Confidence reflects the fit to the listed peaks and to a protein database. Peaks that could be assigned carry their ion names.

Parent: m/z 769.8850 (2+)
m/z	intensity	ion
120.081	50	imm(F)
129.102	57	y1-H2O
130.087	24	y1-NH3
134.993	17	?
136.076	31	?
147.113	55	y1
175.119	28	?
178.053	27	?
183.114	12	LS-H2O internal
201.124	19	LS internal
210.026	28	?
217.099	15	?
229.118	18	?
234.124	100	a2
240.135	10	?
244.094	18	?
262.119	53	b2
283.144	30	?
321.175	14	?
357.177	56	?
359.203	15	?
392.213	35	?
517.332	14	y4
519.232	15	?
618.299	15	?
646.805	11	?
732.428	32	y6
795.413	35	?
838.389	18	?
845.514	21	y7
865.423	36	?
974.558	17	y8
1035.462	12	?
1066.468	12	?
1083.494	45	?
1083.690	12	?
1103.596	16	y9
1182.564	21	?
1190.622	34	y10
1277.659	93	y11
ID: NFSSEELSQKLEK
How sure: confident, 99%
Mods: none; Error: -4.5 ppm; Intensity explained: 51%; Backbone bonds with an ion: 8 of 12; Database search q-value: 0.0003; Taxon: Saccharomyces cerevisiae; Observed mass: 1537.755 Da; Order taken from the database: N1-F2, S8-Q9, K10-E12

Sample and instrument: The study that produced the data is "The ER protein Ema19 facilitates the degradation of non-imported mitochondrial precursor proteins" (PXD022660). Organisms in this study: Chlamydomonas reinhardtii and Saccharomyces cerevisiae. The sample: material: cell lysate; medium: full medium with 2% glucose; extract: GFP-Trap co-immunoprecipitation, on-bead tryptic digest. The proteins were cleaved with trypsin. The measurements were made on Q Exactive HF. Processing: isotope clusters collapsed and converted to charge 1; other peaks left as measured.